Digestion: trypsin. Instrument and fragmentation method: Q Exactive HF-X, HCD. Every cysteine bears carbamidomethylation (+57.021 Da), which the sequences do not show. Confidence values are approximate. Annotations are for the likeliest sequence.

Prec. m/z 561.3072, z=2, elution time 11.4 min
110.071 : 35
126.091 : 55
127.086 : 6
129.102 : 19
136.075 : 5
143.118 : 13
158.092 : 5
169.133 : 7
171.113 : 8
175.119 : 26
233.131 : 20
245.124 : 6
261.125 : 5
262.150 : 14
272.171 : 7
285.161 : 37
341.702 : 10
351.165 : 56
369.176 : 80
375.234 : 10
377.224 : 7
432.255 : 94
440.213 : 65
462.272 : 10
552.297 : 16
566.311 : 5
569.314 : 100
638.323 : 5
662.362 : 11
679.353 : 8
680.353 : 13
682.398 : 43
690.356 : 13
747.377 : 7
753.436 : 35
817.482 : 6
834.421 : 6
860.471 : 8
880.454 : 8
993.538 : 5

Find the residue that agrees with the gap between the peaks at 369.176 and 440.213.
The residue matching the gap of 71.037 is alanine (A), residue mass 71.037.

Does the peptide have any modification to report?
Yes, it is modified: cyclisation to pyroglutamate on the N-terminus and acetylation on K3.

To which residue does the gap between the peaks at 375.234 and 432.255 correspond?
It works out to 57.021, which fits glycine (G) (residue mass 57.021).

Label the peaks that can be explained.
175.119 y1
262.150 y2
375.234 y3
432.255 y4
569.314 y5
285.161 y5^2
682.398 y6
341.702 y6^2
753.436 y7
377.224 y7^2
462.272 y8^2
369.176 b3
440.213 b4
690.356 b6
747.377 b7
158.092 y1-NH3
245.124 y2-NH3
993.538 y9-NH3
351.165 b3-H2O
662.362 a6
552.297 p-H2O^2
171.113 int(GL)
110.071 Imm-H
126.091 Imm-K(ac)-NH3
143.118 Imm-K(ac)

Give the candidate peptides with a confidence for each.
[Gln->pyro-Glu]-QSK[Acetyl]ALHGLSR (confidence 99%)

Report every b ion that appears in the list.
b3, b4, b6 and b7.

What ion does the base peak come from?
Peak at m/z 569.314, assigned y5: the last 5 residues (HGLSR), charge 1+.

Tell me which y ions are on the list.
y1, y2, y3, y4, y5, y6, y7 and y8.